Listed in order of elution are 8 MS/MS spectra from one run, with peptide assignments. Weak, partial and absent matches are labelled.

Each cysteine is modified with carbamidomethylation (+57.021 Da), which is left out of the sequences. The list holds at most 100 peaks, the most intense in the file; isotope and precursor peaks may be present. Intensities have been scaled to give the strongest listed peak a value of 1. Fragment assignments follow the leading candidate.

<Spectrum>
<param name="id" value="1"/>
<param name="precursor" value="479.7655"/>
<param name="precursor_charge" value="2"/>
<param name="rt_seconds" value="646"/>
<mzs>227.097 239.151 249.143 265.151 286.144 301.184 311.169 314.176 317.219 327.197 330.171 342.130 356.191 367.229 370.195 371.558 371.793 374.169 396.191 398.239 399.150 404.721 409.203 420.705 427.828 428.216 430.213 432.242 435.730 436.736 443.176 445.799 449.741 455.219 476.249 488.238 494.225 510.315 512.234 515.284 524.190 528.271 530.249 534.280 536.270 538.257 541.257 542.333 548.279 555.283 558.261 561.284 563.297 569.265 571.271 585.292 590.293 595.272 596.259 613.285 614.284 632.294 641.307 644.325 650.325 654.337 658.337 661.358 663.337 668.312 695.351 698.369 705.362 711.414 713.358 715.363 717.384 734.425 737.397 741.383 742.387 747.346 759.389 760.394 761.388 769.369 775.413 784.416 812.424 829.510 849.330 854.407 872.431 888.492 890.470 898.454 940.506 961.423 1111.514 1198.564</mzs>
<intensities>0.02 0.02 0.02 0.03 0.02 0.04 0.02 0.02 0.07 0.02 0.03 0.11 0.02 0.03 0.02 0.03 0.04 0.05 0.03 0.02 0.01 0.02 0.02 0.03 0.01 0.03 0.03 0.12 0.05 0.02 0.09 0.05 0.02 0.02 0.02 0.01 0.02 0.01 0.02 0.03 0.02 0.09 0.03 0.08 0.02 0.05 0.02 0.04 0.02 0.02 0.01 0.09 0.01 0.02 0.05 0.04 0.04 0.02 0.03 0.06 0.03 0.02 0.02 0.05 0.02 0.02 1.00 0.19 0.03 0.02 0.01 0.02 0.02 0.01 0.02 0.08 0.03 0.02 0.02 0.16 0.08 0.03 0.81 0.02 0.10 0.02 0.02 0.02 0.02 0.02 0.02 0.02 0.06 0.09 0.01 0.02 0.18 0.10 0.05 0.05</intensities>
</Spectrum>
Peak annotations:
y3 +LGK	317.219
y4 +D	432.242
y5 +E	561.284
y6 +P	658.337
y7 +T	759.389
b3 +AKT	301.184
b4 +P	398.239
b8	812.424
y6-17	641.307
y7-18	741.383
y8-17^2	435.730
b7-18	737.397
a8	784.416
internal PED	342.130
internal TPED	443.176
internal PEDLG	512.234
y7-18 isotope	742.387
y7 isotope	760.394
Assignment: AKTPEDLGK
How sure: 0.99
Bonds covered: 6 of 8 | Protein match: Cytochrome c (SAMN05444388_108134, A0A1M5RGK7) | Precursor neutral mass: 957.516 Da | Residues the ladder does not order: A1-K2, L7-G8

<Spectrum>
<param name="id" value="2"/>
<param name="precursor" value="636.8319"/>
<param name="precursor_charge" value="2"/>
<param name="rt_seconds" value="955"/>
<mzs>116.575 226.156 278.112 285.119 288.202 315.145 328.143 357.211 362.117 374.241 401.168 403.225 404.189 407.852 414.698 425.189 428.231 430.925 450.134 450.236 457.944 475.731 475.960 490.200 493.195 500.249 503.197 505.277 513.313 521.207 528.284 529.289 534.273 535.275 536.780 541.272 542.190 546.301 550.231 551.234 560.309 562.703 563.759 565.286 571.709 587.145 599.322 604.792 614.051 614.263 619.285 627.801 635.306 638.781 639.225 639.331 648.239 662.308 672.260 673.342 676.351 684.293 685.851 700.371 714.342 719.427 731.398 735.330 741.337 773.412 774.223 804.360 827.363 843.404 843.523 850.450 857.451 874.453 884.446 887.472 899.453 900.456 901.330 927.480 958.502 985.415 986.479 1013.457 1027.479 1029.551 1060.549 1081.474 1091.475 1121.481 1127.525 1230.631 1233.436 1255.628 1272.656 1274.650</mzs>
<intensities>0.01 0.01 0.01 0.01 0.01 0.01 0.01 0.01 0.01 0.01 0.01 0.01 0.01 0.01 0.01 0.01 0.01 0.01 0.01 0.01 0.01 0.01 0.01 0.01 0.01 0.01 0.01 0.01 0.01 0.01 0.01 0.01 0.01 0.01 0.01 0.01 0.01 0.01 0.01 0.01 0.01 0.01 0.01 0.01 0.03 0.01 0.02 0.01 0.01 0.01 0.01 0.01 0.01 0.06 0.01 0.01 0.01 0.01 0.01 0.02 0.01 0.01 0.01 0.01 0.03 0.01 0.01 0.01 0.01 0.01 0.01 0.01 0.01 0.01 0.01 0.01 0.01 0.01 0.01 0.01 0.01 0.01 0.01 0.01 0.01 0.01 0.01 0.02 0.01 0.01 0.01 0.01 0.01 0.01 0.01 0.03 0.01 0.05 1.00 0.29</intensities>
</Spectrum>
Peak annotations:
y3 +NIK	374.241
y7	773.412
b4	500.249
b5 +V	599.322
b6 +D	714.342
b7^2 +N	414.698
b9 +AN	1013.457
y3-17	357.211
y8-17^2	428.231
prec	1272.656
Assignment: REDVVDNANIK
How sure: 0.90
Bonds covered: 6 of 10 | Protein match: Phosphoribosylformylglycinamidine cyclo-ligase (SAMN05444388_105101, A0A1M5NRL6) | Precursor neutral mass: 1271.649 Da | Residues the ladder does not order: R1-V4, I10-K11

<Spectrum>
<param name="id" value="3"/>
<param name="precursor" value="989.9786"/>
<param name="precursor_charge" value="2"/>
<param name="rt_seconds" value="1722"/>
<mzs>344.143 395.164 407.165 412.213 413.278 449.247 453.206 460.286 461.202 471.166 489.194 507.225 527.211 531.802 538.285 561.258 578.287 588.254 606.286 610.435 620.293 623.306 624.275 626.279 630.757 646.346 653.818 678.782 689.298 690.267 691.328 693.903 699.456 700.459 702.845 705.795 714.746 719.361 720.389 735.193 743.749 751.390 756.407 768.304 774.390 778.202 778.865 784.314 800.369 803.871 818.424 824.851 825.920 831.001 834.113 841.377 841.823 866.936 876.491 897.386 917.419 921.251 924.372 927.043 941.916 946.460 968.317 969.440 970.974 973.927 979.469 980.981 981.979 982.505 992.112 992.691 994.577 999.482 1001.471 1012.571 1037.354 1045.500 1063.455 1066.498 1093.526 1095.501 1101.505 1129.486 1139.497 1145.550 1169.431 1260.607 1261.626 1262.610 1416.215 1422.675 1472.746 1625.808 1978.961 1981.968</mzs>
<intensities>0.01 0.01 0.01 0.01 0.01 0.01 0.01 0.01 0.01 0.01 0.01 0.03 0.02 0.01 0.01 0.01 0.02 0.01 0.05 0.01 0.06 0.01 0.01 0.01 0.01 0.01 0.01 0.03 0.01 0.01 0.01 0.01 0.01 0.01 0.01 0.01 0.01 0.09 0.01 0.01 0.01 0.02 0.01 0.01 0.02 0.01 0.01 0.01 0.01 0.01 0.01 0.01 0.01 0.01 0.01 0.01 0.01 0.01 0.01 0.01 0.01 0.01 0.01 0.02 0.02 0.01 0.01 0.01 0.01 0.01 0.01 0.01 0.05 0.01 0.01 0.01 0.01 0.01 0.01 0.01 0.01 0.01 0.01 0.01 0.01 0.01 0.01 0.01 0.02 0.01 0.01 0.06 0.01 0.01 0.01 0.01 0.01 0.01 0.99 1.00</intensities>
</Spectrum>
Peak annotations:
y12	1260.607
y14 +VI	1472.746
y15^2 +Y	818.424
b3 +EVD	344.143
b5 +YV	606.286
b6 +I	719.361
y11-18	1145.550
y16-18^2	866.936
b4-18	489.194
prec-18^2	980.981
prec	1978.961
Assignment: EVDYVIPANDDASKSIDK
How sure: 0.60
Precursor neutral mass: 1977.943 Da

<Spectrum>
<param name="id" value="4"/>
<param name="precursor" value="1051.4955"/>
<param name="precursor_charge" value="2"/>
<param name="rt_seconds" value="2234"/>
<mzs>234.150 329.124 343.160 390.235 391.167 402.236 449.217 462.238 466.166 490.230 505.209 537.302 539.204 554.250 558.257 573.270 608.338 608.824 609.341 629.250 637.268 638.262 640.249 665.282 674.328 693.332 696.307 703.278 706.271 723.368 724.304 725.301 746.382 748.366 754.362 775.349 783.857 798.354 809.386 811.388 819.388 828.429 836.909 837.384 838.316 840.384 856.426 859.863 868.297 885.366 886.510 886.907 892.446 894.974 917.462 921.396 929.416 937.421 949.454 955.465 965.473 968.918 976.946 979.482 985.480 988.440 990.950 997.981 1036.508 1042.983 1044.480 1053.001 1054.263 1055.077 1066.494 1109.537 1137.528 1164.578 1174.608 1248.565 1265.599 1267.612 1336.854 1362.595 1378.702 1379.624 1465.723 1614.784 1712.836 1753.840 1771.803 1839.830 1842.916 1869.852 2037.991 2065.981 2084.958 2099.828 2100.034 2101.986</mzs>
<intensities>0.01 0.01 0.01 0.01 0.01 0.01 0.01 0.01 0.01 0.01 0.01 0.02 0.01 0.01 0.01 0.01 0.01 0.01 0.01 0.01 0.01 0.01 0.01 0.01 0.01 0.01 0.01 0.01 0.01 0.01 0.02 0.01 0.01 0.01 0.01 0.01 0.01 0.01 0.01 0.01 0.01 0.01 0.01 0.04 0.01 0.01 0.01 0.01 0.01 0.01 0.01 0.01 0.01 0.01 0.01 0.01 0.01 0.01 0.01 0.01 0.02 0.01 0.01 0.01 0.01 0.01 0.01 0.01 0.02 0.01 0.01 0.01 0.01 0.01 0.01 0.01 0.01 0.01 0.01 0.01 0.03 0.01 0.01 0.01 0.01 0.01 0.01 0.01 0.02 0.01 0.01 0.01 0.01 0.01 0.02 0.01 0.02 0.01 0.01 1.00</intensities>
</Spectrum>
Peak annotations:
y2 +SK	234.150
y4 +GV	390.235
y5 +F	537.302
y6 +A	608.338
y7 +D	723.368
y9 +QN	965.473
y10 +A	1036.508
y11 +Q	1164.578
y13 +LT	1378.702
y14 +S	1465.723
y16^2 +VM[+15.9949]	856.426
y18^2 +GE	949.454
b4	391.167
b5 +V	490.230
b6 +M[+15.9949]	637.268
b7 +S	724.304
b8 +L	837.384
b10 +TQ	1066.494
b11 +A	1137.528
b12 +Q	1265.599
b13 +N	1379.624
y18-64^2	917.462
b6-64	573.270
b12-17	1248.565
b13-17	1362.595
a5	462.238
a7	696.307
a8	809.386
a11	1109.537
prec-17^2	1042.983
prec	2101.986
y6 isotope	609.341
b7 isotope	725.301
Assignment: FGGEVM[+15.9949]SLTQAQNDAFGVSK
How sure: 0.90
Bonds covered: 15 of 19 | Protein match: TonB-linked outer membrane protein, SusC/RagA family (SAMN05444388_10228, A0A1M5IBV6) | Precursor neutral mass: 2100.976 Da | Residues the ladder does not order: F1-G2, G3-E4, G17-V18, S19-K20

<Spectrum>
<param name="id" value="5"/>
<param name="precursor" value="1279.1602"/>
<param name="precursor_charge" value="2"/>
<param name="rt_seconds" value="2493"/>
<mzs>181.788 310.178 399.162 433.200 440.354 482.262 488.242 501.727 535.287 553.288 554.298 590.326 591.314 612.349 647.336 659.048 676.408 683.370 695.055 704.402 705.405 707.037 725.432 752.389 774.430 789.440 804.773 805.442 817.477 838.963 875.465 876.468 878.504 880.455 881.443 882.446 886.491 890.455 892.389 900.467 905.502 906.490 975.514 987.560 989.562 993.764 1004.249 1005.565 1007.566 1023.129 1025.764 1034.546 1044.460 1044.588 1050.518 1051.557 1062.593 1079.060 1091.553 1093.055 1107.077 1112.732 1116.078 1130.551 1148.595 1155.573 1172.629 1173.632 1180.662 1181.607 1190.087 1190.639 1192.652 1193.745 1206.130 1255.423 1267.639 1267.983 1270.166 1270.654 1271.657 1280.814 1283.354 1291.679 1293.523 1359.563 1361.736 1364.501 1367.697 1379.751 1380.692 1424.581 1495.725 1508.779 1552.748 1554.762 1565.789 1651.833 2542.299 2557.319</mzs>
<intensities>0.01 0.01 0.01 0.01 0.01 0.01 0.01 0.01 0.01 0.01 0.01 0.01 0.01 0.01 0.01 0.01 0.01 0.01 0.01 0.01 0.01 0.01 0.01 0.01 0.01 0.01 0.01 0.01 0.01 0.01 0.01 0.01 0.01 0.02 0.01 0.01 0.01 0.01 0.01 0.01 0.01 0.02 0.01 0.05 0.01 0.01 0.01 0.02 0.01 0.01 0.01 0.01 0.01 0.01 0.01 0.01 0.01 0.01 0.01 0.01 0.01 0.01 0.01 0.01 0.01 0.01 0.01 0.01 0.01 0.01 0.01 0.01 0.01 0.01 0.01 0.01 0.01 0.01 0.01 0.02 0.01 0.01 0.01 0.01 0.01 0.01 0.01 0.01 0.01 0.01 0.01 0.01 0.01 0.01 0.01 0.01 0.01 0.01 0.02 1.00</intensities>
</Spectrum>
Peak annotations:
y2 +YK	310.178
y4 +TA	482.262
y5 +A	553.288
y7 +AQ	752.389
y9 +GA	880.455
y14	1367.697
y15 +Q	1495.725
y16 +G	1552.748
y17 +V	1651.833
y22^2	1091.553
b5	591.314
b6 +I	704.402
b7 +T	805.442
b8 +T	906.490
b9 +V	1005.565
b10 +G	1062.593
b11 +Q	1190.639
b12 +T	1291.679
y5-18	535.287
y10-18	975.514
b9-18	987.560
b10-18	1044.588
b11-18	1172.629
b11-17	1173.632
prec-18^2	1270.166
prec-17^2	1270.654
prec	2557.319
b6 isotope	705.405
Assignment: YVLSQITTVGQTSEGLGAAQATAYK
How sure: 0.90
Bonds covered: 14 of 24 | Protein match: Hydrophobic/amphiphilic exporter-1, HAE1 family (SAMN05444388_101682, A0A1M5H3U1) | Precursor neutral mass: 2556.306 Da | Residues the ladder does not order: Y1-L3, S4-Q5, S13-L16, G17-A18, A19-Q20, T22-A23, Y24-K25

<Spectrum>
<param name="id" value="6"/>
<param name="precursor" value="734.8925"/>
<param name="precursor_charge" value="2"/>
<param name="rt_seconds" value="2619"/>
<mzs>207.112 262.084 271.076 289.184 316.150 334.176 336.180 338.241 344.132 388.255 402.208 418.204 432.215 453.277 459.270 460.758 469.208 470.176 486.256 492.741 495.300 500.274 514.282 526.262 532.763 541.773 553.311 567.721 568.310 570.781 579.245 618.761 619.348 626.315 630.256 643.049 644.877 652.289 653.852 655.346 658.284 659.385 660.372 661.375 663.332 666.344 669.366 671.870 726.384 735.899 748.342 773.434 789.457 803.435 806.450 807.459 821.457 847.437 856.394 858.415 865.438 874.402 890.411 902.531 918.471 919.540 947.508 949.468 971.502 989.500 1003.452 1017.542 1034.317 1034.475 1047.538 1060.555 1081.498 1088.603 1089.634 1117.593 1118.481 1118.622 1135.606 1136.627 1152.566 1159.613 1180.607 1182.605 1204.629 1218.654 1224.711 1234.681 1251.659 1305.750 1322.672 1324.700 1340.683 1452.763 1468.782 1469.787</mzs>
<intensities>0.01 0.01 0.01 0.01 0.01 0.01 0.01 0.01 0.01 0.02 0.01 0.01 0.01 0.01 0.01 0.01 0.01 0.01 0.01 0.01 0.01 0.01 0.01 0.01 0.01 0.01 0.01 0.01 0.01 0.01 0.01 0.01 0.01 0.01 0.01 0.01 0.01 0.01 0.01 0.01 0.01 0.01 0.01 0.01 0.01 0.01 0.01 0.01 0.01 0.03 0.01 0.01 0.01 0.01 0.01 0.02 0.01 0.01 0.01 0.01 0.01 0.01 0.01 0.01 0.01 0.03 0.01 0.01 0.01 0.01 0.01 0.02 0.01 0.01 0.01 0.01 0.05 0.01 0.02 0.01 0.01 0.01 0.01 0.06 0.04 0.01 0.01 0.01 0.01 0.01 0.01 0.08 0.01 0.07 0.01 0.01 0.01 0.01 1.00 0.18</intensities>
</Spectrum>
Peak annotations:
y3 +AAK	289.184
y4 +V	388.255
y6 +RD	659.385
y7 +F	806.450
y8 +L	919.540
y10 +TD	1135.606
y10^2	568.310
y11 +V	1234.681
b3 +YAV	334.176
b6 +TDL	663.332
b10	1180.607
b11 +A	1251.659
b11^2	626.315
b12 +A	1322.672
y5-17	486.256
y9-17	1017.542
y10-18	1117.593
b8-17	949.468
b9-17^2	532.763
a2	207.112
prec-17^2	726.384
prec	1468.782
prec isotope	1469.787
Assignment: YAVTDLFRDVAAK
How sure: 0.90
Bonds covered: 9 of 12 | Protein match: Large ribosomal subunit protein bL17 (rplQ, A5FN14) | Precursor neutral mass: 1467.770 Da | Residues the ladder does not order: Y1-A2, T4-D5, R8-D9

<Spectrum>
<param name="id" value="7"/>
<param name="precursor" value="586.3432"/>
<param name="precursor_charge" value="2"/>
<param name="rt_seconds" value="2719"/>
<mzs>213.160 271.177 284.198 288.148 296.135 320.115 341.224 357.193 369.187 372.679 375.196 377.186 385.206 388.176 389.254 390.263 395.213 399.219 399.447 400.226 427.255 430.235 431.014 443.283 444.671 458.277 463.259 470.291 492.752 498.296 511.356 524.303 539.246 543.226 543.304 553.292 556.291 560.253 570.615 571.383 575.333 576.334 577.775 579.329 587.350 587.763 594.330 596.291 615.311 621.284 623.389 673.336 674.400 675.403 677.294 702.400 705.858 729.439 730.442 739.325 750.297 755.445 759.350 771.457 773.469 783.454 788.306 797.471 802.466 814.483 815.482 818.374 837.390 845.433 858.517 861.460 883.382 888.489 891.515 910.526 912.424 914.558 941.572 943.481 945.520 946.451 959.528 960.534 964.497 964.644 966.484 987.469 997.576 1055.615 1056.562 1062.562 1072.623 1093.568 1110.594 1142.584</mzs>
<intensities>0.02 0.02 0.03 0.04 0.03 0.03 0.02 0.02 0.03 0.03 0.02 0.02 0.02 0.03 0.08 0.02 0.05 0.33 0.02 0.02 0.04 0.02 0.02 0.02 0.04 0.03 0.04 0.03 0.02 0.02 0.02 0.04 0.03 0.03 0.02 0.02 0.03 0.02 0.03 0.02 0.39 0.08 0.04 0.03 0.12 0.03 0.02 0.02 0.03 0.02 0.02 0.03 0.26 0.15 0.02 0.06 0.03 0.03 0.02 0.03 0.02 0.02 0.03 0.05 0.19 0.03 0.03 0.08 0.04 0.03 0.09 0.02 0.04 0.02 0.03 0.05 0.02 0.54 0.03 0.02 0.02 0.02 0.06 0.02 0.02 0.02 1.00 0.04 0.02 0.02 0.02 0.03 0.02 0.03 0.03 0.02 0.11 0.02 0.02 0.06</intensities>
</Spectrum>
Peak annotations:
y3 +TIR	389.254
y4 +W	575.333
y5 +V	674.400
y6 +V	773.469
y7 +D	888.489
y8 +A	959.528
y9 +L	1072.623
b2 +VL	213.160
b3 +A	284.198
b4 +D	399.219
b5 +V	498.296
b7 +VW	783.454
b9 +TI	997.576
y2-17	271.177
y6-18	755.445
b4 isotope	400.226
y4 isotope	576.334
y5 isotope	675.403
y8 isotope	960.534
Assignment: VLADVVWTIR
How sure: 0.99
Bonds covered: 8 of 9 | Precursor neutral mass: 1170.672 Da | Residues the ladder does not order: T8-I9

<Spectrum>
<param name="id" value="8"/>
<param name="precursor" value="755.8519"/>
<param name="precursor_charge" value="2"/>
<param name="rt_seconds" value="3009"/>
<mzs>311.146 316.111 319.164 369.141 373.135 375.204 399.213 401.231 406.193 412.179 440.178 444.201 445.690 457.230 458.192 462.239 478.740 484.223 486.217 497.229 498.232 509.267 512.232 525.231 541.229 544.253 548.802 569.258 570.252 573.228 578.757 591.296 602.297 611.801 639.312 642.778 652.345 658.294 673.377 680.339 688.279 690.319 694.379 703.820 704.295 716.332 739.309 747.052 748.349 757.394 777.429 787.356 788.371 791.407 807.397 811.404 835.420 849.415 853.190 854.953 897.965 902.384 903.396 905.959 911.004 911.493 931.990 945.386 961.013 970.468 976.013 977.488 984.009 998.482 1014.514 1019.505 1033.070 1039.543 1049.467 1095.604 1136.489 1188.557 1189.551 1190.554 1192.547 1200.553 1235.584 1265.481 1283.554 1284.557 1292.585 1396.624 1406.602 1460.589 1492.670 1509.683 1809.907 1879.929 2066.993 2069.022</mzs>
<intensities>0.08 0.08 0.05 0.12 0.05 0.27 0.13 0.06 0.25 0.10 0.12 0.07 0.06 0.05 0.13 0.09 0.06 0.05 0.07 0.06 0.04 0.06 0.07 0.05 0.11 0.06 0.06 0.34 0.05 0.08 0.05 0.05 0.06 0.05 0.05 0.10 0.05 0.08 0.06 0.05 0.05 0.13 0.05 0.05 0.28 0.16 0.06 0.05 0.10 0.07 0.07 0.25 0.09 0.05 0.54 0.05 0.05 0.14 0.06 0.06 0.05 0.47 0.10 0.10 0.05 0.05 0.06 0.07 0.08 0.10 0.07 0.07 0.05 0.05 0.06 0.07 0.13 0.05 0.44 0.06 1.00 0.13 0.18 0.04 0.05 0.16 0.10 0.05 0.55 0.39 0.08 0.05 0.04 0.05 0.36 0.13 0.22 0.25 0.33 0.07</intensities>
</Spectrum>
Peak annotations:
y3 +GDK	319.164
y4 +S	406.193
y5 +Y	569.258
y6 +F	716.332
y7 +A	787.356
y8 +D	902.384
y9 +F	1049.467
y9^2	525.231
y10 +S	1136.489
y11 +F	1283.554
y12 +L	1396.624
b3 +NLF	375.204
b4 +S	462.239
b10	1192.547
y12-17^2	690.319
b5-18	591.296
y11 isotope	1284.557
Assignment: NLFSFDAFYSGDK
How sure: 0.99
Bonds covered: 10 of 12 | Protein match: TonB-dependent Receptor Plug Domain (SAMN05444388_101216, A0A1M5G1Z3) | Precursor neutral mass: 1509.689 Da | Residues the ladder does not order: G11-K13

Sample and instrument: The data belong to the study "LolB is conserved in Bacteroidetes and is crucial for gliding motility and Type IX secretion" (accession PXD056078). The sample was sourced from Flavobacterium johnsoniae. Protease used: trypsin. Source instrument: timsTOF Pro.